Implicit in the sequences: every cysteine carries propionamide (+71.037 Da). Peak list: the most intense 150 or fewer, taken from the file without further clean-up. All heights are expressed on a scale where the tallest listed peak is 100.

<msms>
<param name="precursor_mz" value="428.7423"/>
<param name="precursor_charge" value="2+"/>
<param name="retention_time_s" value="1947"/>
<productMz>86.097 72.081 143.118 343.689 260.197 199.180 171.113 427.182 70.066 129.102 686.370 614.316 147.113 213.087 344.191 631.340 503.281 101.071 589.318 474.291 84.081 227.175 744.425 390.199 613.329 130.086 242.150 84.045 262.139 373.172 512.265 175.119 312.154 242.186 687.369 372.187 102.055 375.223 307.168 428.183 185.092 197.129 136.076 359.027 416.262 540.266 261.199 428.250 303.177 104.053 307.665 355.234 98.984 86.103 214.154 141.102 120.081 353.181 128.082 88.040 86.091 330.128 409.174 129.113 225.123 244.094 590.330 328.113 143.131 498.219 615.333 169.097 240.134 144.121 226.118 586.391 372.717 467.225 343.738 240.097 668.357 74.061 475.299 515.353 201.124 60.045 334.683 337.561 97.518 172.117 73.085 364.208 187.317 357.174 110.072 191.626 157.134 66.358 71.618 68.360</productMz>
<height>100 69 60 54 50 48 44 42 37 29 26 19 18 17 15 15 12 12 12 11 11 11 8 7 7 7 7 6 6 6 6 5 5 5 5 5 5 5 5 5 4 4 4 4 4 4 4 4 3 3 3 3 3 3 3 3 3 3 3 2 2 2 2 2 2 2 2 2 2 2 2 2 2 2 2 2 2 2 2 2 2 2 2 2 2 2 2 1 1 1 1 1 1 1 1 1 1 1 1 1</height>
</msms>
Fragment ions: {"70.066": "imm. P", "72.081": "imm. V", "73.085": "imm. V iso1", "84.081": "imm. K-NH3", "86.097": "imm. L/I", "88.040": "imm. D", "129.102": "y1-H2O", "130.086": "y1-NH3", "141.102": "internal-AP-CO", "143.118": "a2", "144.121": "a2 iso1", "147.113": "y1", "169.097": "internal-AP", "171.113": "b2", "172.117": "b2 iso1", "185.092": "internal-PD-CO", "213.087": "internal-PD", "242.186": "y2-H2O", "260.197": "y2", "261.199": "y2 iso1", "312.154": "internal-PDV", "330.128": "internal-DVD", "334.683": "y6-H2O++", "343.689": "y6++", "344.191": "y6++ iso1", "375.223": "y3", "427.182": "internal-PDVD", "428.183": "internal-PDVD iso1", "474.291": "y4", "475.299": "y4 iso1", "540.266": "internal-PDVDL", "589.318": "y5", "668.357": "y6-H2O", "686.370": "y6", "687.369": "y6 iso1"}
Leading candidate: VAPDVDLK (firm, 99%)
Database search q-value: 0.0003
Residues the ladder does not order: V1-A2

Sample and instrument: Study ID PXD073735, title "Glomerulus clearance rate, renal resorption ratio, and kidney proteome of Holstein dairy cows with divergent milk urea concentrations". The sample was taken from Bos taurus. Sample conditions: strain: German Holstein; material: kidney cortex and medulla; medium: total mixed ration, 15% crude protein. Protein cleavage by trypsin. Instrument: Q Exactive HF.